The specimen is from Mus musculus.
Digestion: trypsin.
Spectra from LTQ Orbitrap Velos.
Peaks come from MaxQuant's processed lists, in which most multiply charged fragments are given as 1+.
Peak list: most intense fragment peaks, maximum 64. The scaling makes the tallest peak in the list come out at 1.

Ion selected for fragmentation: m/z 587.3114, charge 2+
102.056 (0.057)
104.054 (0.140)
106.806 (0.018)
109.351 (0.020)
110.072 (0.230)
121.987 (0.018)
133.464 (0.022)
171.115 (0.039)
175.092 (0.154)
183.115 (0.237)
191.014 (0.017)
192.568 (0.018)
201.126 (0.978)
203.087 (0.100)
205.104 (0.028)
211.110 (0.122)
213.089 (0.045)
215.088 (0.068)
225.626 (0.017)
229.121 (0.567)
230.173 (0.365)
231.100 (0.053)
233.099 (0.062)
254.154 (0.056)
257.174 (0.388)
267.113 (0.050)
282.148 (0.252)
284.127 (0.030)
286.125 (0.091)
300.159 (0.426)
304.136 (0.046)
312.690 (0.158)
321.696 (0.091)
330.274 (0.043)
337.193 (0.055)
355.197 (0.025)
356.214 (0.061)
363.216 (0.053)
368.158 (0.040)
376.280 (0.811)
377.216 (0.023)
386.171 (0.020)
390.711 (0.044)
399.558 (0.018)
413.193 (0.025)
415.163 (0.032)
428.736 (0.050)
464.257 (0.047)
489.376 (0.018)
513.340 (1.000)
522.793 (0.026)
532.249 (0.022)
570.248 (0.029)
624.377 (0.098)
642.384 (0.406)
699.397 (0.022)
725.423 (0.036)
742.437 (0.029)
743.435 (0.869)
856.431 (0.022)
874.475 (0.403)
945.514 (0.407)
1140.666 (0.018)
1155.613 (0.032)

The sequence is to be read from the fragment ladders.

The precursor appears at m/z 587.3114 with charge 2+; its neutral mass is 1172.608 Da.

y series from the C-terminal end, starting value H2O + H+ (19.018):
y1 376.280: +357.262 = K(+229.16)
y2 513.340: +137.060 = H
y3 642.384: +129.044 = E
y4 743.435: +101.051 = T
y5 874.475: +131.040 = M
y6 945.514: +71.039 = A
What is left from the last y ion to MH+: 228.10 = a gap (could be D + L/I, or E + V, or M + P, or N + N, in either order)

b ladder (N-terminus first), start = proton (1.007):
b2 229.121: +228.114 = a gap (could be D + L/I, or E + V, in either order)
b3 300.159: +71.038 = A
b5 532.249: +232.090 = a gap (could be M + T, in either order)
Subtract the last b ion from the whole peptide (MH+, less water): 623.36 = a stretch of undetermined residues

The steps fix [228.114]AMTEHK[TMT6plex], where a mass stands for residues that they leave open.

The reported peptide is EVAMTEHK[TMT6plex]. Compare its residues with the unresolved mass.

EV weighs 228.111, for the gap of 228.114.
Peptide mass: 1172.606 Da (calculated).

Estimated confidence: very strong
Interpreted peaks: 102.056 (a1), 104.054 (imm M), 110.072 (imm H), 171.115 (int VA), 175.092 (int AM-CO), 201.126 (a2), 203.087 (int AM), 205.104 (int MT-CO), 211.110 (b2-H2O), 213.089 (int TE-H2O), 215.088 (int MT-H2O), 229.121 (b2), 230.173 (intact tag), 231.100 (int TE), 233.099 (int MT), 267.113 (int EH), 282.148 (b3-H2O), 286.125 (int AMT-H2O), 300.159 (b3), 304.136 (int AMT), 363.216 (y4-H2O 2+), 368.158 (int TEH), 376.280 (y1), 413.193 (b4-H2O), 428.736 (y5-H2O 2+), 464.257 (y6-H2O 2+), 513.340 (y2), 522.793 (y7 2+), 532.249 (b5), 624.377 (y3-H2O), 642.384 (y3), 725.423 (y4-H2O), 743.435 (y4), 874.475 (y5), 945.514 (y6)